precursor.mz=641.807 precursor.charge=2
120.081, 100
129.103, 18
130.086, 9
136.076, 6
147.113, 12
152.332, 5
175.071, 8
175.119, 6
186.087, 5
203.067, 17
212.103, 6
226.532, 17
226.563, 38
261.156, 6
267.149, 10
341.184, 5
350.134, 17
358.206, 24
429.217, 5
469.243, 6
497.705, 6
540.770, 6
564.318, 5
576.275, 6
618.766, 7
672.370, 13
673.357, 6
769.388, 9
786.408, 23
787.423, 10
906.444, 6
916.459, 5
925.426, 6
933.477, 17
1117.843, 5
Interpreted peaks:
y1 147.113
y2 261.156
y3 358.206
y6 672.370
y7 786.408
y8 933.477
y9(2+) 540.770
b2 203.067
b3 350.134
y1-H2O 129.103
y1-NH3 130.086
y3-NH3 341.184
y4-H2O 469.243
y7-NH3 769.388
y8-NH3 916.459
a2 175.071
int. PN 212.103
immonium F 120.081
Best candidate: SDFFNGKEPNK (near certain)
Formula: C57H83N15O19 | Cleavages seen: 7 of 10 | Measured neutral mass: 1281.599 Da | Stretches of unproven order: S1-D2, G6-E8

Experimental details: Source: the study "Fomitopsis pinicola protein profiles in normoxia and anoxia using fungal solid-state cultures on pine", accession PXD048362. The sample material stems from Fomitopsis pinicola. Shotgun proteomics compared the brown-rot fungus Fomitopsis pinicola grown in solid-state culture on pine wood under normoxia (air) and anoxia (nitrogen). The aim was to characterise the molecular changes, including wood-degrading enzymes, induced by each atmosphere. Cleavage enzyme: trypsin. Recorded on Orbitrap Exploris 480.